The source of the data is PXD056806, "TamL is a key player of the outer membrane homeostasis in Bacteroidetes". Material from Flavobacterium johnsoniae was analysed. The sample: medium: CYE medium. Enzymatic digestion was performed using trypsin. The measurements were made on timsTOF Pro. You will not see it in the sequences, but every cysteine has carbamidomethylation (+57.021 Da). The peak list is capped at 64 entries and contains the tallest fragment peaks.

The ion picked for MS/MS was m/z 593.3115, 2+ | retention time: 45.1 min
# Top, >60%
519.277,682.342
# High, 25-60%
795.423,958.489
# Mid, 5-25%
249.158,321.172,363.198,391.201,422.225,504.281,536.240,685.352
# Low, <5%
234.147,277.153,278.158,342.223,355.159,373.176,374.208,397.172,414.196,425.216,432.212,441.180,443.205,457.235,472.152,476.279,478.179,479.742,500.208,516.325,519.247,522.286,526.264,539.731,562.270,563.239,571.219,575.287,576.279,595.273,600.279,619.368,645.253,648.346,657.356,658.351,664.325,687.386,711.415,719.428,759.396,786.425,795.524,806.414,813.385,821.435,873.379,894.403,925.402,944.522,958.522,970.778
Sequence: GGIYIYPTSSK
Match confidence: secure, 99%
PTMs: none
Monoisotopic mass: 1184.6077 Da
Bonds covered: 7 of 10
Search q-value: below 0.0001
Taxon: Flavobacterium johnsoniae
Peak annotations: y2 = 234.147, internal-IY-CO = 249.158, internal-IY = 277.153, y3 = 321.172, internal-IYP = 374.208, b4 = 391.201, y4 = 422.225, y8^2 = 479.742, b5 = 504.281, y5 = 519.277, y6-H2O = 664.325, y6 = 682.342, y7 = 795.423, y8 = 958.489